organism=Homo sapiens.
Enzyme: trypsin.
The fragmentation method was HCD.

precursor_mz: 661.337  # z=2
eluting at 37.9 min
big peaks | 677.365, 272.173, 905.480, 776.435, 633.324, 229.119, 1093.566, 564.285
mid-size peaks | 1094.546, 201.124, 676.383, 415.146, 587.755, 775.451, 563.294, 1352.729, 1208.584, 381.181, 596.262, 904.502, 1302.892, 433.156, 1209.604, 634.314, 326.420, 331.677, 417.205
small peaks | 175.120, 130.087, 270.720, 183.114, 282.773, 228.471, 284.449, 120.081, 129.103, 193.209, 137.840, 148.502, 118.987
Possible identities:
1. IDSTEVIYQ(+0.98)PR (confidence 99%)
PTMs: deamidation on Q9; Monoisotopic mass: 1320.6561 Da; Residues whose order the peaks leave open: S3-T4, Y8-Q9
Assignments:
y1 175.12
a2 201.12
b2 229.12
y2 272.17
b4 417.21
y4 564.29
y5 677.37
y6 776.44
y7 905.48
y9 1093.57
y10 1208.58